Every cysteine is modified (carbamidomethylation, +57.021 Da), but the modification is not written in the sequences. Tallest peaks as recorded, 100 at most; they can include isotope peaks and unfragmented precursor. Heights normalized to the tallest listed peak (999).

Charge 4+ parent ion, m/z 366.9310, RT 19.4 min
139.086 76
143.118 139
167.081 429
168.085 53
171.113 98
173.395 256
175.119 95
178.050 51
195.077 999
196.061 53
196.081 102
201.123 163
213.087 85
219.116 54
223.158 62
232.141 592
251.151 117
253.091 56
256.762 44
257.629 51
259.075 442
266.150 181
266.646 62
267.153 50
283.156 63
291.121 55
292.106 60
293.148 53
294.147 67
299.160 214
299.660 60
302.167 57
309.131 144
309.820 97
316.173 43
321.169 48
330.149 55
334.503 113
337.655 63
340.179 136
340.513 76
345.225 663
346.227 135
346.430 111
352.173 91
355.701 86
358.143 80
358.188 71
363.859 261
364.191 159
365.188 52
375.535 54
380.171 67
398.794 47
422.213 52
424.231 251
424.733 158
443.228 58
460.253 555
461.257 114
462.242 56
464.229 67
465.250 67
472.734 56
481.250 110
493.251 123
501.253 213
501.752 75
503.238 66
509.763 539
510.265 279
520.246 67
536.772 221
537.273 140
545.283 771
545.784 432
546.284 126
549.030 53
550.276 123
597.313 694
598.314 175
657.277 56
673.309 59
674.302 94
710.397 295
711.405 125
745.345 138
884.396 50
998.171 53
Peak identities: 175.119 y1; 232.141 y2; 345.225 y3; 460.253 y4; 597.313 y5; 299.160 y5(2+); 710.397 y6; 355.701 y6(2+); 424.231 y7(2+); 283.156 y7(3+); 481.250 y8(2+); 321.169 y8(3+); 509.763 y9(2+); 340.179 y9(3+); 545.283 y10(2+); 363.859 y10(3+); 503.238 b9(2+); 443.228 y4-17; 501.253 y9-17(2+); 536.772 y10-17(2+); 213.087 b2-64; 259.075 b2-18; 358.143 b3-18; 143.118 int. VA-28; 171.113 int. VA; 223.158 int. HL-28; 251.151 int. HL; 309.131 int. GNH; 380.171 int. AGNH; 422.213 int. GNHL; 299.660 y5(2+) isotope; 340.513 y9(3+) isotope; 346.227 y3 isotope; 364.191 y10(3+) isotope; 424.733 y7(2+) isotope; 461.257 y4 isotope; 501.752 y9-17(2+) isotope; 510.265 y9(2+) isotope; 537.273 y10-17(2+) isotope; 545.784 y10(2+) isotope; 546.284 y10(2+) 2nd isotope; 598.314 y5 isotope; 711.405 y6 isotope
Hits:
1. EM[+15.9949]VAGNHLHDIGR (very strong, 99%)
Mods: oxidation on M2; Share of listed intensity explained: 66%; Cleavages seen: 10 of 12; Protein match: Methionine aminopeptidase (map, A0A0D8FXP9); Position in protein: 135-147; Observed mass: 1463.695 Da

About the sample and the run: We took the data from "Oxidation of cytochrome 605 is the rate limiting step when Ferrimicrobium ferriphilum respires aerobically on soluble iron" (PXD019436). The sample analysed here came from Ferrimicrobium acidiphilum DSM 19497. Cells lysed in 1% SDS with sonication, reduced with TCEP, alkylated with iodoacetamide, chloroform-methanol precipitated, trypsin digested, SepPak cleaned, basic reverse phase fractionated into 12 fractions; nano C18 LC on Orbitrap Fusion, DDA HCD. Sample details: run type: fraction series; strain: DSM 19497; material: cells; fraction: basic reverse phase fraction 06. Digested with trypsin. The measurements used Orbitrap Fusion as the mass spectrometer and HCD for fragmentation.